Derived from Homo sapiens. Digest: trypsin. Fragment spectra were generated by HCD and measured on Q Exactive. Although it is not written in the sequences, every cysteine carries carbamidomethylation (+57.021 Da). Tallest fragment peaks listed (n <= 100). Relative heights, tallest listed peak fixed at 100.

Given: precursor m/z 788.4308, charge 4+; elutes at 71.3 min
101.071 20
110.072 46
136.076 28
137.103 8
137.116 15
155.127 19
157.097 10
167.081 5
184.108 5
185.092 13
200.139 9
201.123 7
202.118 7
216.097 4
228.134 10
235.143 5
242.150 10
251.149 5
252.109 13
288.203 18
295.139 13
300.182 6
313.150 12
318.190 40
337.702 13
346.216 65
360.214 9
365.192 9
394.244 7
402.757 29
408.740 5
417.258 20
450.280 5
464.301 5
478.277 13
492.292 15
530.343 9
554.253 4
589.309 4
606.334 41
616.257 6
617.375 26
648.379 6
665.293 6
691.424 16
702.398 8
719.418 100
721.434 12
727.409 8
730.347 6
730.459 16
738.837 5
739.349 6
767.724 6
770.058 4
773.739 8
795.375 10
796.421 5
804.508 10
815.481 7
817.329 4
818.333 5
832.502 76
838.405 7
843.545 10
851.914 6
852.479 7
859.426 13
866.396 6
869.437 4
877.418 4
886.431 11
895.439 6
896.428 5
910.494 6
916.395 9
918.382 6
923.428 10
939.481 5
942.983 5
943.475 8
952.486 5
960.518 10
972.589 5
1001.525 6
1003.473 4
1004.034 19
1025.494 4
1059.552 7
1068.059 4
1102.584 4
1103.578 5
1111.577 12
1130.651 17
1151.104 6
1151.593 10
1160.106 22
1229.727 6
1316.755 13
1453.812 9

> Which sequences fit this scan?
- AGLLHNILPSQSTDLHHSVGTELLSLVYK(+8.01), probability 99%

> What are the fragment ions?
101.071 a2
110.072 Imm-H
136.076 Imm-Y
137.116 y1-18
155.127 y1
157.097 internal VG
167.081 internal PS-18
185.092 internal PS
200.139 internal NI-28
201.123 internal LS
216.097 internal SQ
228.134 internal NI
242.150 b3
251.149 internal LH
252.109 internal HN
295.139 internal PSQ-18
300.182 y5-18^2
313.150 internal PSQ
318.190 y2
360.214 b7^2
365.192 internal LHN
417.258 y3
464.301 a5
478.277 internal LLHN
492.292 b5
530.343 y4
589.309 b6-17
606.334 b6
616.257 internal PSQSTD
617.375 y5
691.424 a7
702.398 b7-17
719.418 b7
727.409 y13^2
730.459 y6
770.058 b22^3
773.739 y21^3
804.508 a8
815.481 b8-17
832.502 b8
843.545 y7
852.479 y15^2
952.486 b18-18^2
960.518 y17^2
972.589 y8
1004.034 y18^2
1059.552 y19-17^2
1068.059 y19^2
1111.577 y20^2
1130.651 y10
1151.104 y21-18^2
1151.593 y21-17^2
1160.106 y21^2
1229.727 y11
1316.755 y12
1453.812 y13